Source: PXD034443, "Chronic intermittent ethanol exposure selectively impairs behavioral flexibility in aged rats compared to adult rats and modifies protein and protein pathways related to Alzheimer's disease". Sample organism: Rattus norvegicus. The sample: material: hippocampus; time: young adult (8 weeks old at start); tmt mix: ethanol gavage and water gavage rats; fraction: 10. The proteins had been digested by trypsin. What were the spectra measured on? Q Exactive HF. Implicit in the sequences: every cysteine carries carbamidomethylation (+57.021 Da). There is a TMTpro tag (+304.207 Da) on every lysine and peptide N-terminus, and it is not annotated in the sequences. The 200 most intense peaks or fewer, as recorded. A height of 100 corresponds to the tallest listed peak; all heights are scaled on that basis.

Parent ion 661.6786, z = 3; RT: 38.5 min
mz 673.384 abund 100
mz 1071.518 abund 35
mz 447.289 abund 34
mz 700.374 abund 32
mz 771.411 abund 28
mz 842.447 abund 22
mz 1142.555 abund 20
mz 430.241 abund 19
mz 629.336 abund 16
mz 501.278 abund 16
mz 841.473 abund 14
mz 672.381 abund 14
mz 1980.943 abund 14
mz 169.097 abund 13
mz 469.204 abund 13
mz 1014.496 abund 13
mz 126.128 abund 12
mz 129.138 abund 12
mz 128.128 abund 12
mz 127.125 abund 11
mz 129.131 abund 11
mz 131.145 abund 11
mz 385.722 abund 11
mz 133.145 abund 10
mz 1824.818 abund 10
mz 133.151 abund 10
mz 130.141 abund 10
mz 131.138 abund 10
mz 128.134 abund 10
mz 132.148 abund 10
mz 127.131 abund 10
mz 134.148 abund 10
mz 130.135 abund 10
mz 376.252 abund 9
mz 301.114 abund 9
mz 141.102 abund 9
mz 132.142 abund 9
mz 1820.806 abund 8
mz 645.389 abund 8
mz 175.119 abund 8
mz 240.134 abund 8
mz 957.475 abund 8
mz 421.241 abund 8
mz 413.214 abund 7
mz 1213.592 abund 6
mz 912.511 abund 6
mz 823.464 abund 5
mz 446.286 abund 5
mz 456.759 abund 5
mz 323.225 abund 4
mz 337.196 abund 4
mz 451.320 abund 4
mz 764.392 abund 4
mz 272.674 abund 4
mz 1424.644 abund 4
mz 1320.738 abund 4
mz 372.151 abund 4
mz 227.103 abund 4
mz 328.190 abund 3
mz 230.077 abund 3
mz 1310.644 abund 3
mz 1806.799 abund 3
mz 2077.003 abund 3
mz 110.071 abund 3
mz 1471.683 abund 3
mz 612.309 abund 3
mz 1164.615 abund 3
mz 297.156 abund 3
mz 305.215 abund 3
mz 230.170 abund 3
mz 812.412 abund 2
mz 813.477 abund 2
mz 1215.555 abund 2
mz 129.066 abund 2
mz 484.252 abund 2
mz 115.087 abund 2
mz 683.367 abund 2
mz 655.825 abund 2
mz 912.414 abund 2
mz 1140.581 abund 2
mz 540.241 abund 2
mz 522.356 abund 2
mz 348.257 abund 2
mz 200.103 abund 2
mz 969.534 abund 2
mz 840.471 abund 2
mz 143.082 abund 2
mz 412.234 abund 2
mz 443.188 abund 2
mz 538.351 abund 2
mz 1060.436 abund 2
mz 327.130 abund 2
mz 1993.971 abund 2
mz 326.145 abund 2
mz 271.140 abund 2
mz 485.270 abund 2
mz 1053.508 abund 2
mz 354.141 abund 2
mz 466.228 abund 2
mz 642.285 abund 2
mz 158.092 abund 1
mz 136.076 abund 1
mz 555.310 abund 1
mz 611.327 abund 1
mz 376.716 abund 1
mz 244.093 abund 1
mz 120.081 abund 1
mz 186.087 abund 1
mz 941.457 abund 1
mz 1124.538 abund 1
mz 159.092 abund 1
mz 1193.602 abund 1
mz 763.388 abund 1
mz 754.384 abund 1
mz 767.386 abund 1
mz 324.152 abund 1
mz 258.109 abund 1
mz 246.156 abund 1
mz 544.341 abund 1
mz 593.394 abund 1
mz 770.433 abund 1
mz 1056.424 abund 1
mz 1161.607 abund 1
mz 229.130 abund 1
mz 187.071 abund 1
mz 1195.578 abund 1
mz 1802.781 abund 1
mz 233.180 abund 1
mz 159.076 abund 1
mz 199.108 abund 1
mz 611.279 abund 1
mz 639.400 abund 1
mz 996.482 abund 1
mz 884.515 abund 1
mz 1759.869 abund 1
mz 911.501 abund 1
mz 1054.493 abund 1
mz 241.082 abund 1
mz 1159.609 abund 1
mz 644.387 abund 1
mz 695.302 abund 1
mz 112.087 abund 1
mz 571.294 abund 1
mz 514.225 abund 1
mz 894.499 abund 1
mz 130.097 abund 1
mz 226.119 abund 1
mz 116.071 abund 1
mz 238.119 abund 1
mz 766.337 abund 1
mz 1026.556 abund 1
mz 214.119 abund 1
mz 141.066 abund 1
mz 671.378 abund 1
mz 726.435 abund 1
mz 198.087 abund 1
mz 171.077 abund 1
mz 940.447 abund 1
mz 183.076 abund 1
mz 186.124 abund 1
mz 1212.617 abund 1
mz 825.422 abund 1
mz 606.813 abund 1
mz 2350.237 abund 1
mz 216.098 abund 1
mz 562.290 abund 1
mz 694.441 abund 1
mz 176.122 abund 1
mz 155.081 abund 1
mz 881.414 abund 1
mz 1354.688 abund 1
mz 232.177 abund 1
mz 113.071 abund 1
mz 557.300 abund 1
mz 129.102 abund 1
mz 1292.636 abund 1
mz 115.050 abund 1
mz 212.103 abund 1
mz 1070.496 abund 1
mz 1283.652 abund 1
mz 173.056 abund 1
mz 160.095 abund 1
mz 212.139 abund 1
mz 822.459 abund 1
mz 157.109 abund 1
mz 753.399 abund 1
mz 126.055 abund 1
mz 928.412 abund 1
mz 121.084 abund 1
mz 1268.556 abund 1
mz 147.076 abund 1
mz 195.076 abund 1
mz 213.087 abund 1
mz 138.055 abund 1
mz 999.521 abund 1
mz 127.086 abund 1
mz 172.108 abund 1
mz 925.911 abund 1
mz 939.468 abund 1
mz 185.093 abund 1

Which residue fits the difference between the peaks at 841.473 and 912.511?
The distance between the peaks is 71.038, which fits the residue mass of alanine (A), 71.037.

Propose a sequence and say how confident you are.
AAPEPAAGGDAAAQAPSAR, probability 0.99

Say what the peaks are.
112.087  Imm-R-NH3
115.050  internal GG
115.087  internal AA-CO
126.128  reporter ion
127.125  reporter ion
127.131  reporter ion
128.128  reporter ion
128.134  reporter ion
129.066  internal AG
129.131  reporter ion
129.138  reporter ion
130.135  reporter ion
130.141  reporter ion
131.138  reporter ion
131.145  reporter ion
132.142  reporter ion
132.148  reporter ion
133.145  reporter ion
133.151  reporter ion
134.148  reporter ion
141.066  internal SA-H2O
141.102  internal AP-CO
143.082  internal AA
157.109  y1-H2O+
158.092  y1-NH3+
159.076  internal SA
169.097  internal AP
172.108  internal AQ-CO
173.056  internal GD
175.119  y1+
176.122  y1+ M+1
185.093  internal PS
186.087  internal AGG
187.071  internal DA
199.108  internal PE-CO
200.103  internal AQ
214.119  internal AAA
227.103  internal PE
229.130  y2-NH3+
230.077  internal GGD
240.134  internal PAA
244.093  internal GDA
246.156  y2+
258.109  internal DAA
271.140  internal AAQ
297.156  internal QAP
301.114  internal AGGD
305.215  tag ion
348.257  a1+
376.252  b1+
412.234  y4-H2O+
413.214  y4-NH3+
430.241  y4+
447.289  b2+
466.228  internal PEPAA
469.204  internal PAAGGD
484.252  y5-NH3+
501.278  y5+
544.341  b3+
611.327  y6-H2O+
612.309  y6-NH3+
629.336  y6+
645.389  a4+
655.825  y15++
673.384  b4+
700.374  y7+
753.399  y8-H2O+
754.384  y8-NH3+
770.433  b5+
771.411  y8+
813.477  a6+
823.464  b6-H2O+
825.422  y9-NH3+
841.473  b6+
842.447  y9+
884.515  a7+
894.499  b7-H2O+
912.511  b7+
939.468  y10-H2O+
940.447  y10-NH3+
957.475  y10+
969.534  b8+
996.482  y11-H2O+
1014.496  y11+
1026.556  b9+
1053.508  y12-H2O+
1054.493  y12-NH3+
1071.518  y12+
1124.538  y13-H2O+
1142.555  y13+
1195.578  y14-H2O+
1212.617  b11+
1213.592  y14+
1283.652  b12+
1292.636  y15-H2O+
1310.644  y15+
1354.688  b13+